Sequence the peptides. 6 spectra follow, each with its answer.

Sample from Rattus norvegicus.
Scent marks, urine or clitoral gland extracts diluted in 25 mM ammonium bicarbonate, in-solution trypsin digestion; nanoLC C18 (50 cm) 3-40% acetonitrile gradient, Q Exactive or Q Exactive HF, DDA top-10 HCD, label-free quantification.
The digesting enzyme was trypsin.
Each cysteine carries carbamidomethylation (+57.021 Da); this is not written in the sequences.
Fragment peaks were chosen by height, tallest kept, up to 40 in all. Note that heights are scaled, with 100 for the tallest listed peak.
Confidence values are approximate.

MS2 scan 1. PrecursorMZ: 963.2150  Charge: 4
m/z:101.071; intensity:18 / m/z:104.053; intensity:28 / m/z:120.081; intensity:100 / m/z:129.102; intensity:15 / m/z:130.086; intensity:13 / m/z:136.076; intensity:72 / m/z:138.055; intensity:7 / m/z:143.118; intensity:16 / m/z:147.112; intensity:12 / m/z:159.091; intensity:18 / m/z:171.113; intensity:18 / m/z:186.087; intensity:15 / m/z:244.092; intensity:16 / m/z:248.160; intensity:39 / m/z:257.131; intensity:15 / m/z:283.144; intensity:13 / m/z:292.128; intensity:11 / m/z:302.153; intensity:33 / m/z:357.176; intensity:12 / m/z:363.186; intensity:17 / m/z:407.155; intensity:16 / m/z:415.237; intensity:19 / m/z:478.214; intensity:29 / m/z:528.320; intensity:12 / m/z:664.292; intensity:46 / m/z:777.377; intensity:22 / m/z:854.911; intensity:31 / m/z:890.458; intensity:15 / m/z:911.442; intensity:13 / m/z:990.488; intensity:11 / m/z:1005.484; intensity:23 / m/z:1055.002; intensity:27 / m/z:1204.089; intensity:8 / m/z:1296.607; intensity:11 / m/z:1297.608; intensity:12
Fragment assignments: 120.081 -> immonium F, 136.076 -> immonium Y, 664.292 -> y5, 248.160 -> y2, 302.153 -> b3, 854.911 -> b15²⁺, 478.214 -> y4, 104.053 -> immonium M, 1055.002 -> b19²⁺, 1005.484 -> y8, 777.377 -> y6, 415.237 -> b4, 101.071 -> immonium Q, 171.113 -> b2, 159.091 -> immonium W, 363.186 -> y3, 143.118 -> a2, 244.092 -> int QD, 407.155 -> int YQD, 890.458 -> y7, 129.102 -> y1-H2O, 186.087 -> int GQ, 130.086 -> y1-NH3, 911.442 -> b16²⁺, 528.320 -> b5, 147.112 -> y1, 1297.608 -> y10+i, 357.176 -> int QDI, 990.488 -> b18²⁺, 292.128 -> int YQ, 1296.607 -> y10, 1204.089 -> b22²⁺
Proposed peptides: {"GLMLLLNDTHHFSNDITGELGQFYQDIIWDDTK": 0.99}

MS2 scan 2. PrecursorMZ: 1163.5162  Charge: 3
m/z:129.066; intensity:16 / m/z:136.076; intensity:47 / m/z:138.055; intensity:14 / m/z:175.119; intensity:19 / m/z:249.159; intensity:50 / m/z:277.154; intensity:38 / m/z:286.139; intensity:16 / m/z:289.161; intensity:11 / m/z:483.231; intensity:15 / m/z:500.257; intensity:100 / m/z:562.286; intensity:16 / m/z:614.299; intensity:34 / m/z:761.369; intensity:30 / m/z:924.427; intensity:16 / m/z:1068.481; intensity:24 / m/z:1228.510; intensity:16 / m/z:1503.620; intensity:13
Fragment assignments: 500.257 -> y4, 249.159 -> a2, 136.076 -> immonium Y, 277.154 -> b2, 614.299 -> y5, 761.369 -> y6, 1068.481 -> y9, 175.119 -> y1, 286.139 -> int VDA, 924.427 -> y7, 129.066 -> int GA, 562.286 -> b5, 1228.510 -> y10, 483.231 -> y4-NH3, 1503.620 -> y13, 289.161 -> y2
Proposed peptides: {"IYVDAVINHMCGVGAEAGQSSTCGSYFNPNNR": 0.90}

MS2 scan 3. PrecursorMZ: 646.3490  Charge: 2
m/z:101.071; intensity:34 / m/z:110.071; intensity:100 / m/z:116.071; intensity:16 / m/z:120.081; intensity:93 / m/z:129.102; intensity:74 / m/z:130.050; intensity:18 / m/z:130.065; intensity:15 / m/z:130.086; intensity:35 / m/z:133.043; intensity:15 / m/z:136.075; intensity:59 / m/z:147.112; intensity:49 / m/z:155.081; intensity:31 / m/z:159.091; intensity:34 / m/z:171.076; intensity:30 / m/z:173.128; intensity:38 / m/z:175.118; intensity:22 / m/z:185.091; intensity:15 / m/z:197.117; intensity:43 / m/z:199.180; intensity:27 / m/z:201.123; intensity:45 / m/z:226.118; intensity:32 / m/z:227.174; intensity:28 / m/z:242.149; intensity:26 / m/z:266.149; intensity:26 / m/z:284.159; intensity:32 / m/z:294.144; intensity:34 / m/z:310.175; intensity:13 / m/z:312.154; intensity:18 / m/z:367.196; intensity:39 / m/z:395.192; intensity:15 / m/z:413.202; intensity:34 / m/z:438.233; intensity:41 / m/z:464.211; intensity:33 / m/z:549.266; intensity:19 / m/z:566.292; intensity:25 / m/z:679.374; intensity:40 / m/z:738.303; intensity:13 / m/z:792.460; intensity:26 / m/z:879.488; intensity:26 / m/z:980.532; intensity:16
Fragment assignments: 129.102 -> y1-H2O, 136.075 -> immonium Y, 147.112 -> y1, 201.123 -> int TV, 438.233 -> y4, 679.374 -> y6, 367.196 -> y3, 173.128 -> int TV-CO, 130.086 -> y1-NH3, 294.144 -> b3-H2O, 101.071 -> immonium Q, 413.202 -> b4, 284.159 -> a3, 227.174 -> int LL, 199.180 -> int LL-CO, 792.460 -> y7, 242.149 -> int LQ, 879.488 -> y8, 566.292 -> y5, 549.266 -> y5-NH3, 312.154 -> b3, 980.532 -> y9, 185.091 -> a2, 395.192 -> b4-H2O, 310.175 -> y2
Proposed peptides: {"[Gln->pyro-Glu]-QTVTSLLQAGYK": 0.99}

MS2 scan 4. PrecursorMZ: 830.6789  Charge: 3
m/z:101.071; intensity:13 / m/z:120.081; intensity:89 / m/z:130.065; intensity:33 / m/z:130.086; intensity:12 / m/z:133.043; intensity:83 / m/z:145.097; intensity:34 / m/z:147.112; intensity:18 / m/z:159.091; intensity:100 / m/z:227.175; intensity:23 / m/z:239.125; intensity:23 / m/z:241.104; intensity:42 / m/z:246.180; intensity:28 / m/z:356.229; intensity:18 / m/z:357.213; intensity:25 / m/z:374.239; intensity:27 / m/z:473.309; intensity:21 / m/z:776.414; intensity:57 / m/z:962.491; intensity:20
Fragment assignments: 159.091 -> immonium W, 120.081 -> immonium F, 133.043 -> immonium C(cam), 776.414 -> y7, 145.097 -> a2, 246.180 -> y2, 374.239 -> y3, 357.213 -> y3-NH3, 473.309 -> y4, 962.491 -> y8, 147.112 -> y1, 356.229 -> y3-H2O, 101.071 -> immonium Q, 130.086 -> y1-NH3
Proposed peptides: {"TACANWNENCCFWSSEVQVK": 0.90}

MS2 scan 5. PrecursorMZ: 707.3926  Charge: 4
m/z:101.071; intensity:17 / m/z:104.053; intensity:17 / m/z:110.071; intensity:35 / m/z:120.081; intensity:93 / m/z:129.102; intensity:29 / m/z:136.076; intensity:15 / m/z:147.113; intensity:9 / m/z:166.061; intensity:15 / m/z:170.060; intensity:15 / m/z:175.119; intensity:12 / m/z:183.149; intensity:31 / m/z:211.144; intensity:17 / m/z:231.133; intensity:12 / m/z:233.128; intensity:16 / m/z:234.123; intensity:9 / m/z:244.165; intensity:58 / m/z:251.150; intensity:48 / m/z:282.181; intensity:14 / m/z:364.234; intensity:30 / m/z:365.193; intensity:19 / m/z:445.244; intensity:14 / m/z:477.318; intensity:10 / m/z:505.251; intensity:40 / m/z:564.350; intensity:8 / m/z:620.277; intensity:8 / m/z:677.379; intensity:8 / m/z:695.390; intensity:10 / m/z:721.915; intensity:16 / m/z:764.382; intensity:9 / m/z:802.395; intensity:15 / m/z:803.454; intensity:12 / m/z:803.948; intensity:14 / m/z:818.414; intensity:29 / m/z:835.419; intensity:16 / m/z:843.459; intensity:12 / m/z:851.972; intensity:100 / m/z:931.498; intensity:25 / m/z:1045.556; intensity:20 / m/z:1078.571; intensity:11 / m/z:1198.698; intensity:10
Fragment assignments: 851.972 -> y14²⁺, 251.150 -> b2, 505.251 -> y4, 110.071 -> immonium H, 183.149 -> int IP-CO, 364.234 -> b3, 211.144 -> int IP, 104.053 -> immonium M, 101.071 -> immonium Q, 721.915 -> y12²⁺, 136.076 -> immonium Y, 445.244 -> int LISM, 175.119 -> y1, 695.390 -> b6, 477.318 -> b4, 620.277 -> y5, 564.350 -> b5, 677.379 -> b6-H2O
Proposed peptides: {"IHLISMQSTIPYALRIQLKDWSGR": 0.90}

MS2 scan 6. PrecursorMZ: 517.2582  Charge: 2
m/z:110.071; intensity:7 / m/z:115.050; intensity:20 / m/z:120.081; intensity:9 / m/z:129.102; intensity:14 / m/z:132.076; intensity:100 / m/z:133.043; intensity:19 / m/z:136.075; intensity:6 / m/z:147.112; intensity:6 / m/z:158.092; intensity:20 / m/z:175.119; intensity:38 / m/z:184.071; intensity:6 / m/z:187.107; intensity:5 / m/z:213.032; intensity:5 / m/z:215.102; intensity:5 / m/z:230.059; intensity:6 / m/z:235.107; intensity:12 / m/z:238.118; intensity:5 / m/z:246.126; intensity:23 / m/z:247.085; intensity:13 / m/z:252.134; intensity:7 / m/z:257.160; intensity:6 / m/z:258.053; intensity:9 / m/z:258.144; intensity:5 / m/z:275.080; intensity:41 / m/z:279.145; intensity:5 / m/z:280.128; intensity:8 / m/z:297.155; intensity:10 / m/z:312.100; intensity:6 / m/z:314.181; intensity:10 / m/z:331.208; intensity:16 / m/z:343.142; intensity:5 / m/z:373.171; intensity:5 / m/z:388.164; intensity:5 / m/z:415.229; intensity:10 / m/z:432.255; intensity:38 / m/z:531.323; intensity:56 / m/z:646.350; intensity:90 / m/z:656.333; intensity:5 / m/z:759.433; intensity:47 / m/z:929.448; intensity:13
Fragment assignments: 646.350 -> y6, 531.323 -> y5, 759.433 -> y7, 275.080 -> b2, 432.255 -> y4, 175.119 -> y1, 158.092 -> y1-NH3, 133.043 -> immonium C(cam), 331.208 -> y3, 247.085 -> a2, 415.229 -> y4-NH3, 314.181 -> y3-NH3, 258.053 -> b2-NH3, 257.160 -> y2-NH3, 187.107 -> int DV-CO, 388.164 -> b3, 215.102 -> int DV, 258.144 -> int VTG, 373.171 -> int DVTG
Proposed peptides: {"NCIDVTGVR": 0.99}